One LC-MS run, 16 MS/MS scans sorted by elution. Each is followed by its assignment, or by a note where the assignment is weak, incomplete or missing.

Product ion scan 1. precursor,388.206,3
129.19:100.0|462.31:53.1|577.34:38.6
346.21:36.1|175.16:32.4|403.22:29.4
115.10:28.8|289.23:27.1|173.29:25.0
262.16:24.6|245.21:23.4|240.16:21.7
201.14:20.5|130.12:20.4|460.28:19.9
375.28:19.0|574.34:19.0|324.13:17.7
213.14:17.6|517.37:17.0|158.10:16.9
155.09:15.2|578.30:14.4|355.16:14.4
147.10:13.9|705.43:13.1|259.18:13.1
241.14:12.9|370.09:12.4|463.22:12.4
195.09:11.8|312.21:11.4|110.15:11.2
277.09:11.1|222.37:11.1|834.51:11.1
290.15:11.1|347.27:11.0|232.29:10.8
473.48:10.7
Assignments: none made
Match: not identified

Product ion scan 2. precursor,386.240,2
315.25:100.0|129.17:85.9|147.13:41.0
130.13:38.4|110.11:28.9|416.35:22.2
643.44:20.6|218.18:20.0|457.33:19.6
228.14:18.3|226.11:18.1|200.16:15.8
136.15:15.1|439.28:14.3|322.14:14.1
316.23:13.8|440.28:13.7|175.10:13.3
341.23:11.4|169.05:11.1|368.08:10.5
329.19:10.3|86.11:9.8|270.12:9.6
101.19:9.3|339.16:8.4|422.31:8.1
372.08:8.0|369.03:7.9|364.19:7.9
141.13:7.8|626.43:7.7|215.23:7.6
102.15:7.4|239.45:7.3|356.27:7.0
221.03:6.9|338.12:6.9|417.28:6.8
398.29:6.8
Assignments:
- 86.11: imm L/I
- 101.19: a1
- 129.17: y1-18
- 147.13: y1
- 200.16: y2-18
- 215.23: a2
- 218.18: y2
- 226.11: b2-17
- 315.25: y3
- 322.14: y6^2
- 338.12: b3-18
- 339.16: b3-17
- 356.27: b3
- 398.29: y4-18
- 416.35: y4
- 417.28: y4 isotope
- 439.28: b4-18
- 457.33: b4
- 626.43: y6-17
- 643.44: y6
Match: KNITPAK
Certainty: strong, 90%
Not ruled out: none found
Molecular formula: C34H62N10O10
Explained intensity: 63%

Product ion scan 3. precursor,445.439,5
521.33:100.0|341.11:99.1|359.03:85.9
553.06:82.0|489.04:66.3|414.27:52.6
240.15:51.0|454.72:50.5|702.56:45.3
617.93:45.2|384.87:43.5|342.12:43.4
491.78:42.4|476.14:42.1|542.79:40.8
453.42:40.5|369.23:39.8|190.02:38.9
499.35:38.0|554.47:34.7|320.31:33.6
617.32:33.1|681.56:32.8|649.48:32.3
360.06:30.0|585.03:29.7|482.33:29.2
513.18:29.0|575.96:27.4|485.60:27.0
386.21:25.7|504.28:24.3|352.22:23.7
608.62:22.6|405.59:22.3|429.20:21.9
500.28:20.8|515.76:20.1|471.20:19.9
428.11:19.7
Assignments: none made
Match: unidentified

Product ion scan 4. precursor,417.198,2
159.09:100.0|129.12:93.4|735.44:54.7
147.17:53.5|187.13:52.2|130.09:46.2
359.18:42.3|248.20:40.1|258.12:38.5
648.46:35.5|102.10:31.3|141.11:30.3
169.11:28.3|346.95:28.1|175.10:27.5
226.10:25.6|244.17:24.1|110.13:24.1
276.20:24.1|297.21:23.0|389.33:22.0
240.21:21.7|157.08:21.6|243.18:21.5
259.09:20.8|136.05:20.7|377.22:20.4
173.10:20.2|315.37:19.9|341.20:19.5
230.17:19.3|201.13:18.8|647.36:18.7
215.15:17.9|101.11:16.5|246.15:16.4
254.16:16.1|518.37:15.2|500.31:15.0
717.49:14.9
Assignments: none made
Match: no confident match

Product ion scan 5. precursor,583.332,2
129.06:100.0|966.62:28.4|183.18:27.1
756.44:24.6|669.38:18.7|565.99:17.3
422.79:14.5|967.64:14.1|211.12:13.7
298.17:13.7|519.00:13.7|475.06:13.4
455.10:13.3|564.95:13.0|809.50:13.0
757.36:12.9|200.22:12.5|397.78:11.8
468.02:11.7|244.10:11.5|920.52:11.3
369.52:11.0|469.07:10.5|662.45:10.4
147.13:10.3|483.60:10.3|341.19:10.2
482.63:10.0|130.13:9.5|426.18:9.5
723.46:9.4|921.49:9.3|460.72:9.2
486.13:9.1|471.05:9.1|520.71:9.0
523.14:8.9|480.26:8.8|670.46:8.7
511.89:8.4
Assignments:
- 129.06: y1-18
- 147.13: y1
- 183.18: b2-17
- 200.22: b2
- 244.10: y2
- 397.78: b8^2
- 480.26: b5-17
- 669.38: y6
- 670.46: y6 isotope
- 723.46: b7
- 756.44: y7
- 757.36: y7 isotope
- 966.62: y9
- 967.64: y9 isotope
Match: AKPLSPEAQPK
Certainty: very strong, 98%
Not ruled out: none found
Molecular formula: C52H88N14O16
Explained intensity: 51%

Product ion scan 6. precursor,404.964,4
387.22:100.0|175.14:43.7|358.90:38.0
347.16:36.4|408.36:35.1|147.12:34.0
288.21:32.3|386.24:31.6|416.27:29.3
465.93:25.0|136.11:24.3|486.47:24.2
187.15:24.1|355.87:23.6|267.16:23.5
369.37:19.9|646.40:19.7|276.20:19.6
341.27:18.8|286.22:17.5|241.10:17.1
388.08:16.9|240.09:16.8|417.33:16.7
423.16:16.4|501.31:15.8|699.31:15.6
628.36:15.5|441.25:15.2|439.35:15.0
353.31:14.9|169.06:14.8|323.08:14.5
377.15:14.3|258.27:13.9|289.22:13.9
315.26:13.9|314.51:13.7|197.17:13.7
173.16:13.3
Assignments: none made
Match: none found

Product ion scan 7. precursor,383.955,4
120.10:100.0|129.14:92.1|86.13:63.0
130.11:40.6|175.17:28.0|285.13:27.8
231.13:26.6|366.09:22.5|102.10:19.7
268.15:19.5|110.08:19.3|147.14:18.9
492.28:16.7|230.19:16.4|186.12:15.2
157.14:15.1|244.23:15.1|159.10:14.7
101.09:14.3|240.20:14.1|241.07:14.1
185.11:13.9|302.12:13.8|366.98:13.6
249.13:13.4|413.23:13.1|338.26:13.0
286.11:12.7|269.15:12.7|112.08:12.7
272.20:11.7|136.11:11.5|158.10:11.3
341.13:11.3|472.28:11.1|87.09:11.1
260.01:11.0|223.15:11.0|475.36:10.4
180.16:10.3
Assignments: none made
Match: unidentified

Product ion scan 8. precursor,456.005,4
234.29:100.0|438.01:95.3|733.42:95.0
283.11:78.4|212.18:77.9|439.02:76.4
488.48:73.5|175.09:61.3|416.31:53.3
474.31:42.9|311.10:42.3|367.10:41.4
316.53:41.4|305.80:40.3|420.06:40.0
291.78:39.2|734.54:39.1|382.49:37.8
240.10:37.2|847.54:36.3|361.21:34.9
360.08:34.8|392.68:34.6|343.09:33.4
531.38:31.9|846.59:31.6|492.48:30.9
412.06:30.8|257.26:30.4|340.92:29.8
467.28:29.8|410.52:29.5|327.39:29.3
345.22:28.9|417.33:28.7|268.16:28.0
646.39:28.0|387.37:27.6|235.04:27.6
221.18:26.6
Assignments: none made
Match: no confident match

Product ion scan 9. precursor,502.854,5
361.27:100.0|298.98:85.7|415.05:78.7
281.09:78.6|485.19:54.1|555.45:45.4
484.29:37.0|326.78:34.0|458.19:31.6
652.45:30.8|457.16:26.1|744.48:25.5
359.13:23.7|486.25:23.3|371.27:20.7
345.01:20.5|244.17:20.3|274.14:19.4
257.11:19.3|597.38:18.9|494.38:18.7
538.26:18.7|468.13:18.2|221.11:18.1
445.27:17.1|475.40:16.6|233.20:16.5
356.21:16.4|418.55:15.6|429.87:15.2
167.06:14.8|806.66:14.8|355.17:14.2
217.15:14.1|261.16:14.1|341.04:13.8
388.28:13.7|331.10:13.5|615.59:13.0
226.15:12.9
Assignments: none made
Match: none found

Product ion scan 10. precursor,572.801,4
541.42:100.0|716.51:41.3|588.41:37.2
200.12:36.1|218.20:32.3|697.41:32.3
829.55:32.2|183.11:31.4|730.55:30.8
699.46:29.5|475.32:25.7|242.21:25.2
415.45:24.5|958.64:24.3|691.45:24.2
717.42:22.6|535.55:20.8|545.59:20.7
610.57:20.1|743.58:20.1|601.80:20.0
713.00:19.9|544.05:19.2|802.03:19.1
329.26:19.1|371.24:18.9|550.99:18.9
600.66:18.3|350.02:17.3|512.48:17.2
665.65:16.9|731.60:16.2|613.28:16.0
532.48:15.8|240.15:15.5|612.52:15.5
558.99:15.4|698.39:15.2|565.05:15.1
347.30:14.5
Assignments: none made
Match: not identified

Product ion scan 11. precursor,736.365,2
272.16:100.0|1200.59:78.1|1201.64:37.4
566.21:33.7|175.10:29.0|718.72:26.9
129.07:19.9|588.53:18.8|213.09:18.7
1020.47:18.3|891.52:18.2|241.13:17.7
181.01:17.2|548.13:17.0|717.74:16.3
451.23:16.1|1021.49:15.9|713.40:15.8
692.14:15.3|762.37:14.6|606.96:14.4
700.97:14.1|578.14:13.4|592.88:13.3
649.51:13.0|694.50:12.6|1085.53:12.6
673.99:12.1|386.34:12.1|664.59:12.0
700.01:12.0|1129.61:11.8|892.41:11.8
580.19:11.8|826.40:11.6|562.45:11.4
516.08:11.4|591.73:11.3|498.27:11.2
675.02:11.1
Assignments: none made
Match: not identified

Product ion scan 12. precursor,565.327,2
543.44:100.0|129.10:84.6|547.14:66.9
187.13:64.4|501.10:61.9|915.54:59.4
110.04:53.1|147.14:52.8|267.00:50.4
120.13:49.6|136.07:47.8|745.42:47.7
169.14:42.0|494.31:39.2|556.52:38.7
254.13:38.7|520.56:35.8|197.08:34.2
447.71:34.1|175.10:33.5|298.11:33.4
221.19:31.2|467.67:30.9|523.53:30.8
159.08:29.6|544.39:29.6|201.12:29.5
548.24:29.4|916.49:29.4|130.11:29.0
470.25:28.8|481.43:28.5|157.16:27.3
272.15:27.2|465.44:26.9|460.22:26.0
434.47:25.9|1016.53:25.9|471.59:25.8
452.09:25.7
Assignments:
- 129.10: y1-18
- 147.14: y1
- 187.13: a2
- 197.08: b2-18
- 254.13: b3-18
- 272.15: b3
- 543.44: y5
- 544.39: y5 isotope
- 556.52: precursor-18^2
- 745.42: y7
- 915.54: y9
- 916.49: y9 isotope
- 1016.53: y10
Match: LTGISDPVTVK
Certainty: very strong, 98%
Not ruled out: none found
Molecular formula: C50H88N12O17
Explained intensity: 39%

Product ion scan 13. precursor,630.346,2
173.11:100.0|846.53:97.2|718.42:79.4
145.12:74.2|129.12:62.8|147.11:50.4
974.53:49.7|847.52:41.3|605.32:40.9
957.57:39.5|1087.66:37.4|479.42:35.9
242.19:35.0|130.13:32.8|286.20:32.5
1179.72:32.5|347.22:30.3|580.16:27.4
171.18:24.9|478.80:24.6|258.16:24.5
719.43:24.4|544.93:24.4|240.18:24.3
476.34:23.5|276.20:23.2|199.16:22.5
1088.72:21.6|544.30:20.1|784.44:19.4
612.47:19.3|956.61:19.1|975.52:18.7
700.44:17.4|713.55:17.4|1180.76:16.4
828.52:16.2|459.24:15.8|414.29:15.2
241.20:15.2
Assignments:
- 129.12: y1-18
- 147.11: y1
- 242.19: b2
- 347.22: y3
- 459.24: y4-17
- 476.34: y4
- 784.44: b7
Match: KLEENGIEVTK
Certainty: moderate, 75%
Not ruled out: other [very weak, 25%]

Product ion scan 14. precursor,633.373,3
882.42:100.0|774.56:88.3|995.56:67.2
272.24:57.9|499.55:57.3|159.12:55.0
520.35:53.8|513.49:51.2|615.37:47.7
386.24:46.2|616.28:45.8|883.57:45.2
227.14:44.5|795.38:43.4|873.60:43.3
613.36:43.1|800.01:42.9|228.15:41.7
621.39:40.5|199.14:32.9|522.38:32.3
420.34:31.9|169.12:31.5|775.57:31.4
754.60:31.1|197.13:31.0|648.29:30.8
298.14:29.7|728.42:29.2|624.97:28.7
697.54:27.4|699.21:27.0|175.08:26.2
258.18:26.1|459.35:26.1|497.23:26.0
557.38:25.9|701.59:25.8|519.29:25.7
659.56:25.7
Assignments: none made
Match: not identified

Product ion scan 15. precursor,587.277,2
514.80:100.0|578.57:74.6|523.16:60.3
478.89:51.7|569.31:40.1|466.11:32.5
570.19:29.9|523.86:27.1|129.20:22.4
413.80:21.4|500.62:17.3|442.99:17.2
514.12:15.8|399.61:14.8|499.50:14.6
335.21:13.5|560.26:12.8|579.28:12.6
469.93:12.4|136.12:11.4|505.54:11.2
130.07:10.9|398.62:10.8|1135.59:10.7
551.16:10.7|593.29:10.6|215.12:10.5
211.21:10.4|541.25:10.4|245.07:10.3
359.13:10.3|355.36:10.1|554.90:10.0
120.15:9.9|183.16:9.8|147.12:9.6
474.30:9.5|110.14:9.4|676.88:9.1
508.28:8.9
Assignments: none made
Match: no peptide assigned

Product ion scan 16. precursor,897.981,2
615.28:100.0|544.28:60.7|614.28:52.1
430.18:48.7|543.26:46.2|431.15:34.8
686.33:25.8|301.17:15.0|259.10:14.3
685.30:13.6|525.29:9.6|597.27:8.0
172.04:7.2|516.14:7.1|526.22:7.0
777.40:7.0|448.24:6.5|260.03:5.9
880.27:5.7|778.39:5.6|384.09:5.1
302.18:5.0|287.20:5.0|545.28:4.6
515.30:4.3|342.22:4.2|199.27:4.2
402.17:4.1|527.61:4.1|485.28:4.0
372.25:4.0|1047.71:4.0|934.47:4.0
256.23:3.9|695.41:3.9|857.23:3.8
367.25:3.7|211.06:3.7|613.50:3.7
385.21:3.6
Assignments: none made
Match: no reliable match

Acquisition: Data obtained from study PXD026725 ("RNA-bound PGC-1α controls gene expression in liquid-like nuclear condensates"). The sample was prepared from Mus musculus. C2C12 myotube nuclear extracts incubated with His-tagged PGC-1α CTD (or no bait), RNase A or RNasin pretreatment; His pull-down, TCA precipitation, trypsin digest, C18 cleanup; nanoLC-MS/MS DDA on Orbitrap Fusion Lumos; Progenesis export. enzyme=trypsin. Low-resolution MS/MS; allow 0.5 m/z on fragment masses.